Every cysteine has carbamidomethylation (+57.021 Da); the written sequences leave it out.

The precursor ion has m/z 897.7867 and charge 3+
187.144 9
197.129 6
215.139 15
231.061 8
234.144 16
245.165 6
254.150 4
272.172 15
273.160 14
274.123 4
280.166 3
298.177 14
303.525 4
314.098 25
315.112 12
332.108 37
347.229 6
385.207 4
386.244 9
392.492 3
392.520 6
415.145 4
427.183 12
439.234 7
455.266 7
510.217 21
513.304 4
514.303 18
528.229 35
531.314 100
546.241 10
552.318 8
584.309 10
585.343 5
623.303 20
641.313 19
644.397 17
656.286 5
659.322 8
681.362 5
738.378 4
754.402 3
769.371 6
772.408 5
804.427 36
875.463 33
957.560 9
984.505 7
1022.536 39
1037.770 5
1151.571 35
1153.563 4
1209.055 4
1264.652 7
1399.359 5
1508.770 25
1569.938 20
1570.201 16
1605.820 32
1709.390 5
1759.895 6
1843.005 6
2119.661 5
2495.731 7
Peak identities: 187.144 -> int(TI-28); 197.129 -> int(TI-18); 215.139 -> int(TI); 231.061 -> b2; 234.144 -> y2; 274.123 -> int(IC); 280.166 -> int(LPS-18); 298.177 -> int(LPS); 314.098 -> b3-18; 315.112 -> int(CGP); 332.108 -> b3; 347.229 -> y3; 385.207 -> int(PSLS); 427.183 -> b4-18; 439.234 -> int(PPPF); 455.266 -> int(PPFI); 513.304 -> y5-18; 528.229 -> b5-18; 531.314 -> y5; 546.241 -> b5; 552.318 -> int(PPPFI); 584.309 -> int(PPFIE); 641.313 -> b6-18; 644.397 -> y6; 659.322 -> b6; 681.362 -> int(PPPFIE); 754.402 -> b7-18; 772.408 -> b7; 804.427 -> y7; 875.463 -> y8; 1022.536 -> y9; 1151.571 -> y10; 1264.652 -> y11; 1508.770 -> y13; 1605.820 -> y14; 1759.895 -> y16
Rank 1: DDTITLICGPPPFIEFACLPSLSK, 0.99
Modifications: only the fixed ones; Molecular formula: C122H191N27O37S2; Monoisotopic mass: 2690.3336 Da; Explained intensity: 73%; Species: Schistosoma mansoni; Stretches of unproven order: I4-T5, G9-P10, P12-F13, P20-S21, S23-K24

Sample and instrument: The sample analysed here came from Schistosoma mansoni. Sample conditions: material: esophageal fragment; time: adult, 45 days after mouse infection. The digest was prepared with trypsin.